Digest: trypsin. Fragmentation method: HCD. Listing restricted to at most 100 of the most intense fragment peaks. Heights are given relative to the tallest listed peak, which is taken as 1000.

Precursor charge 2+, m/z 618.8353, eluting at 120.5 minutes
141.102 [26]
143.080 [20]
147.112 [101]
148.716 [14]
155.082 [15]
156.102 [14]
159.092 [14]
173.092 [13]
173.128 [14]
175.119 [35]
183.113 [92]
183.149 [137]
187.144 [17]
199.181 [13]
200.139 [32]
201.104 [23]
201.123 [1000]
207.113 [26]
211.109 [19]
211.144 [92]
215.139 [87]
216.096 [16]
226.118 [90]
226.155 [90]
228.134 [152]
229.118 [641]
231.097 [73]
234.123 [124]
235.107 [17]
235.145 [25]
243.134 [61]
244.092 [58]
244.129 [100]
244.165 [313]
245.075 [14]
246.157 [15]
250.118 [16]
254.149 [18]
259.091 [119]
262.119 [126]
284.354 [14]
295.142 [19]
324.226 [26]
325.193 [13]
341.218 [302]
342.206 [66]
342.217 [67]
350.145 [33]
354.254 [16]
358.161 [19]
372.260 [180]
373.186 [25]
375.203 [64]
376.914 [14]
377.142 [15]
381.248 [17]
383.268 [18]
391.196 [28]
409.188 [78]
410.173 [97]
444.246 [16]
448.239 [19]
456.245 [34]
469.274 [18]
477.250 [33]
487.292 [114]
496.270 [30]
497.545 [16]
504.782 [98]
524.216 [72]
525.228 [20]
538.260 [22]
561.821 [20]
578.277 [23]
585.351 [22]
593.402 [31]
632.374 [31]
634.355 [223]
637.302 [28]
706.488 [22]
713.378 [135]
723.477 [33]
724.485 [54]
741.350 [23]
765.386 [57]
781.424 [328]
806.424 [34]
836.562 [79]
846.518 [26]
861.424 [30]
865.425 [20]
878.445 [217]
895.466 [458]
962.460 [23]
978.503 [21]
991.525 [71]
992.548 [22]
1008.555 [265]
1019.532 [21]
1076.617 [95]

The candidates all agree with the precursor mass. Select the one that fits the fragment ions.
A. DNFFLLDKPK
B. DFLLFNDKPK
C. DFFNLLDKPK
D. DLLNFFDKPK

D: DLLNFFDKPK.

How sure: 0.99
Peak annotations: 201.123 = a2+, 229.118 = b2+, 895.466 = y7+, 781.424 = y6+, 244.165 = y2+, 341.218 = int. LLN, 1008.555 = y8+, 634.355 = y5+, 878.445 = y7-NH3+, 372.260 = y3+, 228.134 = int. LN, 262.119 = int. NF, 234.123 = int. NF-CO, 487.292 = y4+, 147.112 = y1+, 244.129 = int. DK, 504.782 = y8++, 410.173 = int. FFD, 226.155 = y2-H2O+, 409.188 = int. NFF, 524.216 = int. NFFD, 991.525 = y8-NH3+, 342.206 = b3+, 375.203 = int. LNF, 456.245 = b4+, 200.139 = int. LN-CO, 496.270 = y8-NH3++, 391.196 = int. FDK, 448.239 = y7++, 211.109 = b2-H2O+, 295.142 = int. FF, 469.274 = y4-H2O+